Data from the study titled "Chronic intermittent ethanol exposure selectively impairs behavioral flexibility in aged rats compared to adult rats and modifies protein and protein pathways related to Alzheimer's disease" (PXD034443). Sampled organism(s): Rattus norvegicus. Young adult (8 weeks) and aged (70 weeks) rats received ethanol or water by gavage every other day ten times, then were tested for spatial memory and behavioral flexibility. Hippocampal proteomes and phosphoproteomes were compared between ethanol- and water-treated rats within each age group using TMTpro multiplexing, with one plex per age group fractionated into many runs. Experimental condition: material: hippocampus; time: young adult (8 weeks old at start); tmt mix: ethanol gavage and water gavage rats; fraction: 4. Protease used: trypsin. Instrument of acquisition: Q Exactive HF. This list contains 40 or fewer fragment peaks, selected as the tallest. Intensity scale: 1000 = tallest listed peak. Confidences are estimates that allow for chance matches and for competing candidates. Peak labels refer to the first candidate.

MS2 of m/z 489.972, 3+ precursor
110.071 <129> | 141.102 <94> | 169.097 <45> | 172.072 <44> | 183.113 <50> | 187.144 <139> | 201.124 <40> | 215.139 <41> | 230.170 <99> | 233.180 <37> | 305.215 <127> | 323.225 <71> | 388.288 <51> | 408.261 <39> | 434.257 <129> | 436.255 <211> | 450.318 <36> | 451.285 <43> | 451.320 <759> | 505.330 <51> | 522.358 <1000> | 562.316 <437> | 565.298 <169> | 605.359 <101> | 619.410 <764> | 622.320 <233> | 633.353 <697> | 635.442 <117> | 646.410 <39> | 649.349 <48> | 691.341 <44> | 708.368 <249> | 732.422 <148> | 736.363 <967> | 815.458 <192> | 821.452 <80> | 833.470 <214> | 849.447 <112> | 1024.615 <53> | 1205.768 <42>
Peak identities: 451.32: y(1) +K[TMTpro], 522.36: y(2) +A, 635.44: y(3) +L, 434.26: b(1) +[TMTpro]-E, 562.32: b(2) +Q, 633.35: b(3) +A, 732.42: b(4) +V, 833.47: b(5) +T, 505.33: y(2)-NH3, 815.46: b(5)-H2O, 605.36: a(3), 183.11: int VT-H2O, 187.14: int TL-CO, 201.12: int VT, 215.14: int TL, 305.22: intact tag
Ranked matches:
  [TMTpro]-EQAVTLAK[TMTpro]	99%
Modified residues: a TMTpro tag on the N-terminus and a TMTpro tag on K8 | Chemical formula: C53[13C]14H116N12[15N]4O19 | Bonds covered: 7 of 7 | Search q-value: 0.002 | Measured neutral mass: 1466.894 Da